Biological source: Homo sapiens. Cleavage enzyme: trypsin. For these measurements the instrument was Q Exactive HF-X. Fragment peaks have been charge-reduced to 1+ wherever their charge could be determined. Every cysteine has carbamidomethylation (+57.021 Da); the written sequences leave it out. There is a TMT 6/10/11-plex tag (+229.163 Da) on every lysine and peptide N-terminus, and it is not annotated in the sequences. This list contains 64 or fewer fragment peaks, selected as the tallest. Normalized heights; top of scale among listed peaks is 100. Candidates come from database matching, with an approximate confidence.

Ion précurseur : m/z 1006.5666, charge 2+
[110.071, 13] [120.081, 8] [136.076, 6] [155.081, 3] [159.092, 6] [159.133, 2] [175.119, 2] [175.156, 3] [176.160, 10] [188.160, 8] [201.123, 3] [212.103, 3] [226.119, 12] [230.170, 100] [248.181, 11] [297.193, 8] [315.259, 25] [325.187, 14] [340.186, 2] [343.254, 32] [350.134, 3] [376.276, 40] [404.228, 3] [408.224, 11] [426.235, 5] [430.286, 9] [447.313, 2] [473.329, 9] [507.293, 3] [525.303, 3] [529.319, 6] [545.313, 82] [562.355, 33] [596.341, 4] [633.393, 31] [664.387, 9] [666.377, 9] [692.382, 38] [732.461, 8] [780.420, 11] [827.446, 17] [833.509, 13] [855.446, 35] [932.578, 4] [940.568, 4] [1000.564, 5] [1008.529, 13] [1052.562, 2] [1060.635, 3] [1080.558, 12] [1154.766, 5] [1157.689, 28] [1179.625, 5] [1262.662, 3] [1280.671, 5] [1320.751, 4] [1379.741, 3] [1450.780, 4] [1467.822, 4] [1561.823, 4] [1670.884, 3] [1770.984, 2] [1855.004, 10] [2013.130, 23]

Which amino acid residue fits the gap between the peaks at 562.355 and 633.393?
A residue mass of 71.037, that of alanine (A), matches the observed gap of 71.038.

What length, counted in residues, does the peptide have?
Its length is 14 residues.

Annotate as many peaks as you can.
ion	m/z
y1	376.276
y2	562.355
y3	633.393
y4	732.461
y5	833.509
y6	932.578
y8	1060.635
y9	1157.689
y10	1320.751
y11	1467.822
b1	343.254
b2	430.286
b3	545.313
b4	692.382
b5	855.446
b8	1080.558
b9	1179.625
b10	1280.671
b11	1379.741
b12	1450.780
b10-H2O	1262.662
a1	315.259
a4	664.387
a5	827.446
a8	1052.562
internal PG	155.081
internal VT	201.123
internal PGA	226.119
internal PGAV	325.187
internal SDF	350.134
internal PGAVT	426.235
internal PGAVTV	525.303
imm F	120.081
imm Y	136.076
imm W	159.092
intact tag	230.170

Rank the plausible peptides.
ISDFYPGAVTVAWK (confidence 0.99)

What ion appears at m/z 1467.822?
m/z 1467.822: y11, the last 11 residues (FYPGAVTVAWK), charge 1+.

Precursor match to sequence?
Against the calculated m/z of 1006.5665, the error is +0.1 ppm.

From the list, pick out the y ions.
y1, y2, y3, y4, y5, y6, y8, y9, y10 and y11.